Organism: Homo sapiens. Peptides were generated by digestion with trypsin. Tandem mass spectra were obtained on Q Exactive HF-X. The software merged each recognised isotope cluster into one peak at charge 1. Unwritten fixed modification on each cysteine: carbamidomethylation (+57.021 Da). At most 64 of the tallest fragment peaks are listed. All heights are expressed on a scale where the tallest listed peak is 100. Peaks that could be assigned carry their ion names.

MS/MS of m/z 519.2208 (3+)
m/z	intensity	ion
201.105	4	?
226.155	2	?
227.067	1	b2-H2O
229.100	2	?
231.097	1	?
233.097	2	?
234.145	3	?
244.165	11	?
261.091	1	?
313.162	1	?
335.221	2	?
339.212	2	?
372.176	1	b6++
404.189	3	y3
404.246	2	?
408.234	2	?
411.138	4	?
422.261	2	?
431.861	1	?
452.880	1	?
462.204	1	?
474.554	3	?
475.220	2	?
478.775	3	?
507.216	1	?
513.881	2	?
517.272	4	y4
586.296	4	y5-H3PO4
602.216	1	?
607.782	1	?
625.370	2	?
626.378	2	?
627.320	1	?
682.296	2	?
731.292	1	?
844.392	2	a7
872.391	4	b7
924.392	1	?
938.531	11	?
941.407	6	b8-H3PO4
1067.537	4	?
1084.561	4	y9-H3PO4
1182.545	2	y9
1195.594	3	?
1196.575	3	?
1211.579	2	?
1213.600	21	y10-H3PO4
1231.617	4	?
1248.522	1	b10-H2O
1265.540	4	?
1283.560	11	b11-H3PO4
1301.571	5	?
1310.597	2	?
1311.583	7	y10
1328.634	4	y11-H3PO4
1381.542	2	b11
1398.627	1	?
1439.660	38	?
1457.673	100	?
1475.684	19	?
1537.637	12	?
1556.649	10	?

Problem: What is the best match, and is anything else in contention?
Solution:
* EDEGRRES[+79.9663]INDR - near certain

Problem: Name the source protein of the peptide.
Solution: Tyrosine-protein kinase BAZ1B (BAZ1B, Q9UIG0), residues 182 to 193.

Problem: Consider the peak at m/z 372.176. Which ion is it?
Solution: The ion b6++ accounts for m/z 372.176: the first 6 residues (EDEGRR), charge 2+.

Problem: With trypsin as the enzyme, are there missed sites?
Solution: 2 missed: after R5 and R6.